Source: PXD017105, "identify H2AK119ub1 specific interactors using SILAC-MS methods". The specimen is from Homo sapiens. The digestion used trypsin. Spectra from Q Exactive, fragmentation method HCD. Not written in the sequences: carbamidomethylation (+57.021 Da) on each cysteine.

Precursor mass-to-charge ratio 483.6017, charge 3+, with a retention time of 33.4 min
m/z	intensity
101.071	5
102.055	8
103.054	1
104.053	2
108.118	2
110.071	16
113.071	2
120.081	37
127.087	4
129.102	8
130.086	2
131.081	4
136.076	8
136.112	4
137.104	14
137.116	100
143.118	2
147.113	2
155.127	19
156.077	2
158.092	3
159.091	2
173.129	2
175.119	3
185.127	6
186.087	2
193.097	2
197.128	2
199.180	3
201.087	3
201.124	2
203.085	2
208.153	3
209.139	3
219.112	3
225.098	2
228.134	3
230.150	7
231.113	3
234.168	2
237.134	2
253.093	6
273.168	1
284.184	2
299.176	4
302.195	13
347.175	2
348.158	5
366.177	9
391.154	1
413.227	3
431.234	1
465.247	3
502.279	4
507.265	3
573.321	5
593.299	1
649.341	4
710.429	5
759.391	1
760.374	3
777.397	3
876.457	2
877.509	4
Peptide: AK(+8.01)LDHVQFAEFK(+8.01) (confidence 0.99)
Mods: a heavy SILAC label on K2 and a heavy SILAC label on K12; Formula: C55[13C]12H101N13[15N]4O18; Calculated mass: 1447.7794 Da; Error: +2.6 ppm; Source protein: Lysine-specific demethylase RSBN1L (RSBN1L, Q6PCB5); Organism: Homo sapiens; Residues whose order the peaks leave open: A1-K2, L3-D4
Peaks accounted for:
imm Q: 101.071
imm E: 102.055
imm H: 110.071
imm F: 120.081
y1-H2O: 137.116
y1: 155.127
b2: 208.153
y2-H2O: 284.184
y2: 302.195
internal-LDH: 366.177
y3-H2O: 413.227
y3: 431.234
internal-LDHV: 465.247
y4: 502.279
y8++: 507.265
b5: 573.321
y5: 649.341
y6-H2O: 759.391
y6-NH3: 760.374
y6: 777.397
y7: 876.457